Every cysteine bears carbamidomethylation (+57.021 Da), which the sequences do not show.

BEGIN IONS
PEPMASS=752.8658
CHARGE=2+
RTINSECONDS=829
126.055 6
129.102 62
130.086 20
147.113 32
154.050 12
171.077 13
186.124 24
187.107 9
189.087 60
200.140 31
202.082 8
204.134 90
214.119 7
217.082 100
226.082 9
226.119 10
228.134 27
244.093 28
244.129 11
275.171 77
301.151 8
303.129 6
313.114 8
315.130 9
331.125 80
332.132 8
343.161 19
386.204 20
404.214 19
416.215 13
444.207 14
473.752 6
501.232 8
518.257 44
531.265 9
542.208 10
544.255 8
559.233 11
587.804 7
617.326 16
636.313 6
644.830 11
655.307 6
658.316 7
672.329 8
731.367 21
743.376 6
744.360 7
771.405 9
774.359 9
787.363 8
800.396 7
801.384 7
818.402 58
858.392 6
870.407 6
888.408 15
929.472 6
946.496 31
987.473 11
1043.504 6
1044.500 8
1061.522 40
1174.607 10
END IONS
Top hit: SENLDKSNVNEAGK, firm
Modified residues: none | Elemental formula: C60H101N19O26 | Theoretical neutral mass: 1503.7165 Da | Error: +0.4 ppm | Share of listed intensity explained: 90% | Measured neutral mass: 1503.717 Da
Assignments:
y1-H2O 129.102
y1-NH3 130.086
y1 147.113
y2-H2O 186.124
y2-NH3 187.107
a2 189.087
internal NL-CO 200.140
internal SN 202.082
y2 204.134
internal NV 214.119
b2 217.082
internal EN-H2O 226.082
internal NL 228.134
internal EN 244.093
internal DK 244.129
y3 275.171
internal SNV 301.151
a3 303.129
b3-H2O 313.114
internal NEA 315.130
b3 331.125
internal NLD 343.161
y4-H2O 386.204
y4 404.214
a4 416.215
b4 444.207
y9++ 473.752
y5-NH3 501.232
y5 518.257
y10++ 531.265
b5-NH3 542.208
b5 559.233
y11++ 587.804
y6 617.326
y12-NH3++ 636.313
y12++ 644.830
y7 731.367
parent-NH3++ 744.360
b7 774.359
y8-H2O 800.396
y8 818.402
b8 888.408
y9-NH3 929.472
y9 946.496
b9 987.473
y10-H2O 1043.504
y10-NH3 1044.500
y10 1061.522
y11 1174.607

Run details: How were the ions fragmented? By HCD. The sample consists of synthetic peptides.